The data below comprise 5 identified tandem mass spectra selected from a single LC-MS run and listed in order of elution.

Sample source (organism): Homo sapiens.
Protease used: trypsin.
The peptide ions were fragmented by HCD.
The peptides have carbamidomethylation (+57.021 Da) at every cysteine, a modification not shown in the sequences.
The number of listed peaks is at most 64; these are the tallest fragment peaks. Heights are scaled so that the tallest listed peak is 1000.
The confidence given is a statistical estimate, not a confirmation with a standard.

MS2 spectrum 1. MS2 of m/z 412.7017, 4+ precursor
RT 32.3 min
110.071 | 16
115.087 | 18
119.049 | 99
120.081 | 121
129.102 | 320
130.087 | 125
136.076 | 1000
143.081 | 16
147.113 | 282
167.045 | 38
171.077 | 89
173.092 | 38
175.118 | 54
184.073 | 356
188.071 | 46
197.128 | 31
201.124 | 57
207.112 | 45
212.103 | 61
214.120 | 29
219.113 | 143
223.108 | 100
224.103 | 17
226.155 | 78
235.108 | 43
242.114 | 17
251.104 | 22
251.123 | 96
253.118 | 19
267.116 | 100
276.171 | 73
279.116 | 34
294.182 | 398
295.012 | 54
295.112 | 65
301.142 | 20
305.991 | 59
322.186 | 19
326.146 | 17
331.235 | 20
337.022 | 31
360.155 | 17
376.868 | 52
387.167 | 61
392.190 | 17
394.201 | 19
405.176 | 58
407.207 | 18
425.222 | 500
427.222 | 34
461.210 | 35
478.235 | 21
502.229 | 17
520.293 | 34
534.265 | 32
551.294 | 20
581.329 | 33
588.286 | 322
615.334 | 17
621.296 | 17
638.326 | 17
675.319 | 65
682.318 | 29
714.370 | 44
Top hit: YATSPKPNNSYMFK (0.90)
Theoretical neutral mass: 1646.7763 Da
Fragment annotation:
ion	m/z
y1	147.113
y2	294.182
y3	425.222
y4	588.286
y5	675.319
b2	235.108
y1-H2O	129.102
y1-NH3	130.087
y2-H2O	276.171
b4-H2O	405.176
b5-H2O	502.229
b9-H2O++	478.235
a2	207.112
int AT	173.092
int PN	212.103
int SY-CO	223.108
int PK	226.155
int SY	251.104
int MF-CO	251.123
int YM-CO	267.116
int MF	279.116
int YM	295.112
int PNN	326.146
int PKPNN	551.294
int PKPNNS	638.326
Imm-F	120.081
Imm-Y	136.076

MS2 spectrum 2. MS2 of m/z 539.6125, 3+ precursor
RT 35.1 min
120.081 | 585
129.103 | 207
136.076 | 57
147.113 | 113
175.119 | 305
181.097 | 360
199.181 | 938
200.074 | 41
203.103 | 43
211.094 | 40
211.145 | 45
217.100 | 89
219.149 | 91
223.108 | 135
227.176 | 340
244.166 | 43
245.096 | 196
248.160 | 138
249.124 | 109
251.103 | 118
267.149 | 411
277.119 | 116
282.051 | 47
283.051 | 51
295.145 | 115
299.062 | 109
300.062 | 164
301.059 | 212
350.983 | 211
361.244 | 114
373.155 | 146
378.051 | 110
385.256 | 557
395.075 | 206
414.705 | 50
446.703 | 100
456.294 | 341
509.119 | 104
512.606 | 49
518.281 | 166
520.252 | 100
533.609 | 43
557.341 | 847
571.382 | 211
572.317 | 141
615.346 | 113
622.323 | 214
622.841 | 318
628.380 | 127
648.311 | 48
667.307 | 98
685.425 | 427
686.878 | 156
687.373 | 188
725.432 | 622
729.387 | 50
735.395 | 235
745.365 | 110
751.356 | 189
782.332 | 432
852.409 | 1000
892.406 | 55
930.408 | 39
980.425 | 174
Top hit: M(ox)PQTFRDPATAPLR (0.99)
Theoretical neutral mass: 1615.8141 Da
Fragment annotation:
ion	m/z
y1	175.119
y3	385.256
y4	456.294
y5	557.341
y6	628.380
y7	725.432
y10++	572.317
y11++	622.841
y13++	735.395
b2	245.096
b3	373.155
b7	892.406
b7++	446.703
b2-CH4SO	181.097
a2	217.100
parent-CH4SO+++	518.281
parent-H2O+++	533.609
int TFRD	520.252
int PQTFRD	745.365
Imm-F	120.081

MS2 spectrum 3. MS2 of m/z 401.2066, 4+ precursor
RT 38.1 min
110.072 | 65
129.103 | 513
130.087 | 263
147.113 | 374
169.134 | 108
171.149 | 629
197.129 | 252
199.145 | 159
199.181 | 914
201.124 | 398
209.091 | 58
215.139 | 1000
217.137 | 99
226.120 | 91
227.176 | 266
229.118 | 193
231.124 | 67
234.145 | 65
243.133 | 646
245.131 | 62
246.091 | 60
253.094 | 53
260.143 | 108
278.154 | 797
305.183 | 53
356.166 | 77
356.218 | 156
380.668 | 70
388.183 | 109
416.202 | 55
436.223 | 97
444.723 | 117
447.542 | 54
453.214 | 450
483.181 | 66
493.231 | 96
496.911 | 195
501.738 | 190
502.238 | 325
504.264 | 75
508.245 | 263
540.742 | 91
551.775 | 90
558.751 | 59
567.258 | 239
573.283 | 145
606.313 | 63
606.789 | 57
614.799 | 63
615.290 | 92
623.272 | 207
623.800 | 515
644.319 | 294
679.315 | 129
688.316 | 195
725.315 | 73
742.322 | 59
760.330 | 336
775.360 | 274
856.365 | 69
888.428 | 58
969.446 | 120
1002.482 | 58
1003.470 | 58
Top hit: LLELMNKHDTEMK (0.99)
Theoretical neutral mass: 1600.7953 Da
Fragment annotation:
ion	m/z
y1	147.113
y2	278.154
y4	508.245
y5	623.272
y6	760.330
y6++	380.668
y7	888.428
y8++	501.738
y9++	567.258
y10++	623.800
y10+++	416.202
y11++	688.316
y12+++	496.911
b2	227.176
b3	356.218
y1-H2O	129.103
y1-NH3	130.087
y2-H2O	260.143
y6-H2O	742.322
y10-H2O++	614.799
y10-NH3++	615.290
y11-H2O++	679.315
a2	199.181
int LE-CO	215.139
int LM-CO	217.137
int LE	243.133
int LM	245.131
int MN	246.091
int HD	253.094
int HDTE	483.181
Imm-H	110.072

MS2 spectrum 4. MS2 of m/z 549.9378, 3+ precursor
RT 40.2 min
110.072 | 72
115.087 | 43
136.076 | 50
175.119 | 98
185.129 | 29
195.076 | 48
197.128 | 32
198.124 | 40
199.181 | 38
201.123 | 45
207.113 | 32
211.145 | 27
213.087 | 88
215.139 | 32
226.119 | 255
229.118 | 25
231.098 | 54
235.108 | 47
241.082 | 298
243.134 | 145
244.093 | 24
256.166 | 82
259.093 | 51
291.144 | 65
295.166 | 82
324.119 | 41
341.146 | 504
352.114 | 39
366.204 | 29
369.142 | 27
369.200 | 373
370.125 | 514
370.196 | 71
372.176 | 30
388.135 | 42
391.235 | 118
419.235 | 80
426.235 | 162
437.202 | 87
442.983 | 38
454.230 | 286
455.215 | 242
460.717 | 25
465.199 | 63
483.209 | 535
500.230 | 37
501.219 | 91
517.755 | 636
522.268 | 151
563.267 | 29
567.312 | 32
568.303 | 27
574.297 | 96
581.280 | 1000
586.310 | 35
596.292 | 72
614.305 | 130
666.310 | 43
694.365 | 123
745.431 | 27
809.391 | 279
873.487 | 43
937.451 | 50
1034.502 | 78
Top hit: EEQ(deam)LIPQDIPDGHR (0.99)
Theoretical neutral mass: 1646.7900 Da
Fragment annotation:
ion	m/z
y1	175.119
y3	369.200
y5	581.280
y5++	291.144
y6	694.365
y7	809.391
y8	937.451
y9	1034.502
y9++	517.755
y10++	574.297
b2	259.093
b3	388.135
b4	501.219
b5	614.305
y5-H2O	563.267
y8-NH3++	460.717
b2-H2O	241.082
b3-H2O	370.125
b4-H2O	483.209
b5-H2O	596.292
a2	231.098
a5	586.310
int PQ-CO	198.124
int DI-CO	201.123
int IP	211.145
int PD	213.087
int Q(deam)L-CO	215.139
int PQ	226.119
int DI	229.118
int Q(deam)L	243.134
int QD	244.093
int PQD	341.146
int EQ(deam)L	372.176
int IPQD	454.230
int PQDIPD	666.310
Imm-H	110.072

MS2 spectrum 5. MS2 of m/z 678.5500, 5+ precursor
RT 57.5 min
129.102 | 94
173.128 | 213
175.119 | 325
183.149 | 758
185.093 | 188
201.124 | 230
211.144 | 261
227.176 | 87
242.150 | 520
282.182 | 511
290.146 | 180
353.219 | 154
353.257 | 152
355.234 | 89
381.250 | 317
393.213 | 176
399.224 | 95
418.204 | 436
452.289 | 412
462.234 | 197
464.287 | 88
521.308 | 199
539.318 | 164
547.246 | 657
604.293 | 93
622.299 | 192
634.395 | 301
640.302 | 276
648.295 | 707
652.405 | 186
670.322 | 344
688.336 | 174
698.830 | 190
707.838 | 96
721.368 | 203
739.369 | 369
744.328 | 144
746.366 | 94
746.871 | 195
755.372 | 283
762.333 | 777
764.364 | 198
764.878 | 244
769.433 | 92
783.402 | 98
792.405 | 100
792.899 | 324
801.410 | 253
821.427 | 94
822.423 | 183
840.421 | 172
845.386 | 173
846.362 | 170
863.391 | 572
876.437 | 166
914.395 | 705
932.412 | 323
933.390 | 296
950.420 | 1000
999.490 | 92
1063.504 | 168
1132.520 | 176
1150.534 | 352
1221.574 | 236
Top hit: GSGHSLTVTTGMTTTLLQPIAVASLSTNTEQDR at M+1 (0.90)
Theoretical neutral mass: 3386.6988 Da
Fragment annotation:
ion	m/z
y1	175.119
y2	290.146
y3	418.204
y4	547.246
y5	648.295
y6	762.333
y7	863.391
y8	950.420
y9	1063.504
y10	1150.534
y11	1221.574
y15++	801.410
b7	640.302
b8	739.369
b9	840.421
y6-H2O	744.328
y7-H2O	845.386
y7-NH3	846.362
y8-H2O	932.412
y8-NH3	933.390
y10-H2O	1132.520
y15-H2O++	792.405
y15-NH3++	792.899
b7-H2O	622.299
b8-H2O	721.368
b10-H2O++	462.234
b15-H2O++	707.838
int SL-CO	173.128
int PI-CO	183.149
int SL	201.124
int PI	211.144
int LL	227.176
int LQ	242.150
int PIA	282.182
int LLQ	355.234
int PIAV	381.250
int LLQP	452.289
int PIAVAS	539.318